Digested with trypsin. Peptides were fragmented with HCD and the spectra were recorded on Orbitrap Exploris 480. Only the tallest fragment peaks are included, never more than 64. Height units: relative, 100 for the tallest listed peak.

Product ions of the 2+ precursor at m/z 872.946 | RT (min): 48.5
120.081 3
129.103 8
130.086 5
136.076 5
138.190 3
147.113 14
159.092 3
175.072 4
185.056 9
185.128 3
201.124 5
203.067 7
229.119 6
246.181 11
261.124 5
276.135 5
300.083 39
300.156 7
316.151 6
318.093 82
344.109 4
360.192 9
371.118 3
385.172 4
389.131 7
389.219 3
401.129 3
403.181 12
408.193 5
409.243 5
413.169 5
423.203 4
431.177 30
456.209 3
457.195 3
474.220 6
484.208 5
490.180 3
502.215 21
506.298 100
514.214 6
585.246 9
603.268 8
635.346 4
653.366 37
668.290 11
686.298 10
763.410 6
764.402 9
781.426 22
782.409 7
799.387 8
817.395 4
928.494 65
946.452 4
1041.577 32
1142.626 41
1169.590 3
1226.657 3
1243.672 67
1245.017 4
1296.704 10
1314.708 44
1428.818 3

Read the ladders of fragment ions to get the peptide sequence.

With m/z 872.946 and charge 2+, the precursor has a neutral mass of 1743.877 Da.

y ladder (C-terminus first), start = water + proton (19.018):
y1 147.113: +128.095 = K
y2 246.181: +99.068 = V
y3 409.243: +163.062 = Y
y4 506.298: +97.055 = P
y5 653.366: +147.068 = F
y6 781.426: +128.060 = Q
y7 928.494: +147.068 = F
y8 1041.577: +113.083 = L/I
y9 1142.626: +101.049 = T
y10 1243.672: +101.046 = T
y11 1314.708: +71.036 = A
Taking the last y ion from MH+ leaves 430.18 = a gap that this step does not resolve

The b ladder begins at 1.007 (a proton) and is read from the N-terminus:
b2 203.067: +202.060 = possibly A + M, or C + V, or D + S (order not shown)
b3 318.093: +115.026 = D
b4 431.177: +113.084 = L/I
b5 502.215: +71.038 = A
b6 603.268: +101.053 = T
b8 817.395: +214.127 = possibly L/I + T (order not shown)

Together the steps give [gap 202.060]DLATTLFQFPYVK, with each open stretch written as its mass. L is written for L/I.

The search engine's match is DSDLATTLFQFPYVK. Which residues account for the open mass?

202.060: DS, 202.059 by calculation
Calculated mass 1743.872 Da; observed 1743.877 Da.

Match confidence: near certain, 99%
Explained peaks: 120.081 is imm F; 129.103 is y1-H2O+; 130.086 is y1-NH3+; 136.076 is imm Y; 147.113 is y1+; 175.072 is a2+; 185.056 is b2-H2O+; 185.128 is int. LA; 201.124 is int. DL-CO; 203.067 is b2+; 229.119 is int. DL; 246.181 is y2+; 261.124 is int. PY; 276.135 is int. FQ; 300.083 is b3-H2O+; 300.156 is int. DLA; 316.151 is int. SDL; 318.093 is b3+; 360.192 is int. PYV; 389.219 is int. LFQ; 403.181 is a4+; 408.193 is int. FPY; 409.243 is y3+; 413.169 is b4-H2O+; 423.203 is int. FQF; 431.177 is b4+; 474.220 is a5+; 484.208 is b5-H2O+; 502.215 is b5+; 506.298 is y4+; 585.246 is b6-H2O+; 603.268 is b6+; 653.366 is y5+; 686.298 is b7-H2O+; 764.402 is y6-NH3+; 781.426 is y6+; 799.387 is b8-H2O+; 817.395 is b8+; 928.494 is y7+; 946.452 is b9-H2O+; 1041.577 is y8+; 1142.626 is y9+; 1226.657 is y10-NH3+; 1243.672 is y10+; 1296.704 is y11-H2O+; 1314.708 is y11+